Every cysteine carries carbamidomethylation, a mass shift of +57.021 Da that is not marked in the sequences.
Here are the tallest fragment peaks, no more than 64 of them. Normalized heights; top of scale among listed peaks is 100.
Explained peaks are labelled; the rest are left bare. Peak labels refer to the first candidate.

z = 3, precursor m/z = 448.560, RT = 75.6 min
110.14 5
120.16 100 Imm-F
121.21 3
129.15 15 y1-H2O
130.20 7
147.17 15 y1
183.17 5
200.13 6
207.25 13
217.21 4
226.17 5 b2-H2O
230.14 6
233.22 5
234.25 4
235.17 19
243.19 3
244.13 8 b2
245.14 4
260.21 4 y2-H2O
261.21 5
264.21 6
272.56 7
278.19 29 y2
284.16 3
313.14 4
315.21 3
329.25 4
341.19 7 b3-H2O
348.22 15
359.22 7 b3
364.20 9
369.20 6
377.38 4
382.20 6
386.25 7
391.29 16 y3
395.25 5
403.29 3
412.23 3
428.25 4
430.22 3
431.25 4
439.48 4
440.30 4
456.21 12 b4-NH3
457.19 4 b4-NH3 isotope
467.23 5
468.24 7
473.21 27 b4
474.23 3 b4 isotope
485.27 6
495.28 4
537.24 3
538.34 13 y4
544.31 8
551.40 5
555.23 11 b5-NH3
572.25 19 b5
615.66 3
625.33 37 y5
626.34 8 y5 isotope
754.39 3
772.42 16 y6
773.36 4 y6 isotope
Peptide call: DKDNVFSFIMK
How sure: high
Mods: none; Molecular formula: C61H94N14O18S; Protein: Putative virion structural protein 1 (SPN3US_0045, G5DED8); Taxon: Salmonella phage; Order not shown by the fragments: D1-K2

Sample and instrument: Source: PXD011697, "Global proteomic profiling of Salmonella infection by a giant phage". The sample analysed here came from Salmonella phage SPN3US. The study asks whether mass spectrometry can characterise the proteome of the giant Salmonella phage SPN3US during liquid infection of Salmonella Typhimurium. Cultures were infected with phage or mock-infected with buffer and sampled at several time points after infection. Whole-cell proteins were separated by SDS-PAGE and each lane was cut into slices for LC-MS/MS. The sample: material: cells; medium: M9CA medium with glucose. Digestion was done with trypsin. The measurements were made on Orbitrap Fusion Lumos. Fragments were measured at unit resolution, so match them within 0.5 m/z.